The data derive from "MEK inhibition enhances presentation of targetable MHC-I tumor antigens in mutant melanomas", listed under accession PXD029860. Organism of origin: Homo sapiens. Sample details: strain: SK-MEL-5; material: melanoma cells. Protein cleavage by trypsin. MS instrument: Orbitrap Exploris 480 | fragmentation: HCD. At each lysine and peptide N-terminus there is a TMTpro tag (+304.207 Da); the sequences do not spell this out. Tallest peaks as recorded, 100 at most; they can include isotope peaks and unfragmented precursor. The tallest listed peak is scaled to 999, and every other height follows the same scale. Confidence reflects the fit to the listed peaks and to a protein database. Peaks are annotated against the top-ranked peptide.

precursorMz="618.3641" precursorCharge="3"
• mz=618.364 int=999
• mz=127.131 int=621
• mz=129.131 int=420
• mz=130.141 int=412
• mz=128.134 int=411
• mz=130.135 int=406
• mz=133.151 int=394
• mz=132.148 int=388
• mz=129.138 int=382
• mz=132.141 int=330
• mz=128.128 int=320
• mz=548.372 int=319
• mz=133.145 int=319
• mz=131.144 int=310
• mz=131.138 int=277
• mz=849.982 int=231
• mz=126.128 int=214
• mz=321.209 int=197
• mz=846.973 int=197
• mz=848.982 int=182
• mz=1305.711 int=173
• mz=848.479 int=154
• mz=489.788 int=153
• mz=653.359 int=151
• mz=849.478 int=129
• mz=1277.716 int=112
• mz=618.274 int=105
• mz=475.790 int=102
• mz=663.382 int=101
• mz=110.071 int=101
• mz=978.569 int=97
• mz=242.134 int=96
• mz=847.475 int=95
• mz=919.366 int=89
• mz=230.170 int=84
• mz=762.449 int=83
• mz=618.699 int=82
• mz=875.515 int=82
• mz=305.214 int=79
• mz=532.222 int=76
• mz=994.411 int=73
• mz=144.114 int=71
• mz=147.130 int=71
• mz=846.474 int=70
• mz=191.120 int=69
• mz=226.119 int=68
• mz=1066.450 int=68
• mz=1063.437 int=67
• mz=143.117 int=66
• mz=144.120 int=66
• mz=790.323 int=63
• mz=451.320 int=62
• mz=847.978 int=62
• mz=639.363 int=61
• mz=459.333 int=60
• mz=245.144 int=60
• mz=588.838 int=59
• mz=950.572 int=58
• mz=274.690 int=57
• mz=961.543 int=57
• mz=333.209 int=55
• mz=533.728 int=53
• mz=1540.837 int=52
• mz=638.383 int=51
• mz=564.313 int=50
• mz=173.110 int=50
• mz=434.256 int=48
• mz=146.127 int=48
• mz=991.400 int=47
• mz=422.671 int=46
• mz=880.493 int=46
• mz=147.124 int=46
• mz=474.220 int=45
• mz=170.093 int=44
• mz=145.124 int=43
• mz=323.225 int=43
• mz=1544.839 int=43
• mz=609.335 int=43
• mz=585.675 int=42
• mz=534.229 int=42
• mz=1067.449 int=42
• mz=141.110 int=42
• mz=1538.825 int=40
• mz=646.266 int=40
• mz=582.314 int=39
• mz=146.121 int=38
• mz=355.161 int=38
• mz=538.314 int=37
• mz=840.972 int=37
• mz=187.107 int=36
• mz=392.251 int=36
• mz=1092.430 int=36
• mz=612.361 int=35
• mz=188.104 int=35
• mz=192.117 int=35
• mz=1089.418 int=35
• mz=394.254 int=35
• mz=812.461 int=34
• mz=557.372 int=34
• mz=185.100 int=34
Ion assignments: 451.32 (y1) | 548.37 (y2) | 274.69 (y2²⁺) | 875.52 (y5) | 978.57 (b5) | 489.79 (b5²⁺) | 538.31 (b6²⁺) | 588.84 (b7²⁺) | 1305.71 (b8) | 653.36 (b8²⁺) | 557.37 (b2-NH3) | 961.54 (b5-NH3) | 950.57 (a5) | 1277.72 (a8) | 612.36 (prec-H2O³⁺) | 618.36 (prec³⁺) | 355.16 (int QEP) | 305.21 (whole tag) | 126.13 (reporter) | 127.13 (reporter) | 128.13 (reporter) | 128.13 (reporter) | 129.13 (reporter) | 129.14 (reporter) | 130.14 (reporter) | 130.14 (reporter) | 131.14 (reporter) | 131.14 (reporter) | 132.14 (reporter) | 132.15 (reporter) | 133.15 (reporter) | 133.15 (reporter) | 618.70 (prec³⁺ 13C)
Best match: RIFQEPTEPK, fairly confident
Modifications: only the fixed ones | Elemental formula: C72[13C]14H139N17[15N]4O23 | Calculated monoisotopic mass: 1852.0704 Da | Error: +0.0 ppm | Bond coverage: 5 of 9 | Protein: Ribonucleoside-diphosphate reductase subunit M2 (RRM2, P31350) | Organism: Homo sapiens | Observed mass: 1852.070 Da | Stretches of unproven order: R1-E5